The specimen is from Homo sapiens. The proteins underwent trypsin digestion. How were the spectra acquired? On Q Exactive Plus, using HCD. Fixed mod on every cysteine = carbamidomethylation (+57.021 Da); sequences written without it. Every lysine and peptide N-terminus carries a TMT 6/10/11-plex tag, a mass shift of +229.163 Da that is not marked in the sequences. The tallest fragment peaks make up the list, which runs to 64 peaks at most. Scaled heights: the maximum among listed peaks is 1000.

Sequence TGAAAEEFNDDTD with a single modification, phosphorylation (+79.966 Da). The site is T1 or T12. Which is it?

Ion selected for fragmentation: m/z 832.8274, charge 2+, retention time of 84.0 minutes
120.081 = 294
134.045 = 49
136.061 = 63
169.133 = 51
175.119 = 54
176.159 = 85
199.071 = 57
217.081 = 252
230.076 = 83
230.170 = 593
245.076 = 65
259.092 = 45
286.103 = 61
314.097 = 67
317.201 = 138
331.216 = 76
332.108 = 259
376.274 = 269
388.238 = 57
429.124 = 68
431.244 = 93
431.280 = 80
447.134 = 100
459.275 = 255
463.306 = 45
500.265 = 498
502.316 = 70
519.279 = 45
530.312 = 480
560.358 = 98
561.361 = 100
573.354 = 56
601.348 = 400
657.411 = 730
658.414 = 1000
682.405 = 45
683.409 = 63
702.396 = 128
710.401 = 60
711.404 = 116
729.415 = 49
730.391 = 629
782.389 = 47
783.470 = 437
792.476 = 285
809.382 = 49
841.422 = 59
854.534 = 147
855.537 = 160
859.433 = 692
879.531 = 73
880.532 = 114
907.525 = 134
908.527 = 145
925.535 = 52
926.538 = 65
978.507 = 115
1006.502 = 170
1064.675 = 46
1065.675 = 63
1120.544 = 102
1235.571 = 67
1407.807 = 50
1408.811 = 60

Site assignment: T12 (TGAAAEEFNDDT[Phospho]D). The ion evidence from b4 at 530.312, b6 at 730.391 and b7 at 859.433 matches a modified T12 and not a modification on T1.

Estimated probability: 0.99
Interpreted peaks: [(120.081, "Imm-F"), (134.045, "y1"), (217.081, "y2-H3PO4"), (230.170, "intact tag"), (331.216, "b1"), (332.108, "y3-H3PO4"), (388.238, "b2"), (431.280, "a3"), (447.134, "y4-H3PO4"), (459.275, "b3"), (502.316, "a4"), (530.312, "b4"), (573.354, "a5"), (601.348, "b5"), (702.396, "a6"), (730.391, "b6"), (841.422, "b7-H2O"), (859.433, "b7"), (978.507, "a8"), (1006.502, "b8"), (1120.544, "b9"), (1235.571, "b10")]